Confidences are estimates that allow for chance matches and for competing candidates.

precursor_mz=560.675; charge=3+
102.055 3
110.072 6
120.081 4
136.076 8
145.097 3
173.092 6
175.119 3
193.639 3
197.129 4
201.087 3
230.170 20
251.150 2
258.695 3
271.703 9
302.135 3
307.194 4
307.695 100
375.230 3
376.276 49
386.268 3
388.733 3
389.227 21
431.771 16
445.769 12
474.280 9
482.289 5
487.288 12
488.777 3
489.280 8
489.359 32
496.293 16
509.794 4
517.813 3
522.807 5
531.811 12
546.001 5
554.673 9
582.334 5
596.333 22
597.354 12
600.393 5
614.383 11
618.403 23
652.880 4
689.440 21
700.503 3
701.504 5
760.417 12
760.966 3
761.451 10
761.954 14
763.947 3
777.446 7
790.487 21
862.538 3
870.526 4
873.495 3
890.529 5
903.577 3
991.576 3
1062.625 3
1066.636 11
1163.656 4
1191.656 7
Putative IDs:
- [+229.1629]-RLDYITAEIK[+229.1629] (firm)
Formula: C71[13C]8H132N16[15N]2O21 | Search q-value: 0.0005 | Organism: Mus musculus | Precursor neutral mass: 1679.003 Da | Order taken from the database: L2-D3
Fragment matches:
mz,ion
307.695,b3^2+
376.276,y1
489.359,y2
618.403,y3
596.333,b8^2+
790.487,y5
689.440,y4
389.227,b4^2+
230.170,cleaved tag
496.293,b6^2+
445.769,b5^2+
760.417,b4-17
597.354,b3-17
487.288,b6-18^2+
531.811,b7^2+
614.383,b3
1066.636,y7
554.673,prec-18^3+
136.076,immonium Y
777.446,b4
1191.656,b8
173.092,int TA
600.393,y3-18
522.807,b7-18^2+
582.334,y8-18^2+
890.529,b5
1163.656,y8-18
652.880,b9^2+
862.538,a5
873.495,b5-17
145.097,int TA-28
991.576,b6
193.639,b1^2+
302.135,int TAE
201.087,int AE
386.268,b1
102.055,immonium E
903.577,y6

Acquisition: The sample was prepared from Mus musculus. Recorded for this sample: material: bone marrow myeloid progenitor cells (Lineage- Sca1- Kit+); genotypes mixed: control (Elp3 floxed) and Elp3-deficient (Elp3 floxed vav-iCre), 3 each. Proteolysis: trypsin. Tandem mass spectra were obtained on Q Exactive.